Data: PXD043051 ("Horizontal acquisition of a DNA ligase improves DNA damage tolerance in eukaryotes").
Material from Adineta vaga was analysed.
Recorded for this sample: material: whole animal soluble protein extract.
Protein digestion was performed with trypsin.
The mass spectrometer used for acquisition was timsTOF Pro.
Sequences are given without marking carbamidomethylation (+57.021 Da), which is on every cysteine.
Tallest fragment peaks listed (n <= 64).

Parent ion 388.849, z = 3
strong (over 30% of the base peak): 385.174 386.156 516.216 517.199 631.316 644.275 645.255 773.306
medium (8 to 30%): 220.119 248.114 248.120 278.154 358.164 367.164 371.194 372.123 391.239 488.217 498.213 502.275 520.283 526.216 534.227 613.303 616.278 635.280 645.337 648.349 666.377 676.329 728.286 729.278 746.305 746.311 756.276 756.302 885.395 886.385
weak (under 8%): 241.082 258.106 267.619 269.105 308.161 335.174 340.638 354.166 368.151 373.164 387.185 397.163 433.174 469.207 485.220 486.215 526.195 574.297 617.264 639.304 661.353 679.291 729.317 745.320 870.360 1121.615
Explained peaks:
| m/z | ion |
|---|---|
| 278.15 | y2 +MK |
| 391.24 | y3 +L |
| 520.28 | y4 +E |
| 648.35 | y5 +Q |
| 386.16 | b3 +(pyro)-QHH |
| 517.20 | b4 +M |
| 645.26 | b5 +Q |
| 502.28 | y4-H2O |
| 631.32 | y5-NH3 |
| 368.15 | b3-H2O |
| 870.36 | b7-NH3 |
| 358.16 | a3 |
| 617.26 | a5 |
| 371.19 | QEL internal |
| 534.23 | HHMQ internal |
Peptide candidates:
- (pyro)-QHHMQELMK - 0.99
Theoretical neutral mass: 1163.5216 Da
Intensity explained: 38%
Cleavages seen: 5 of 8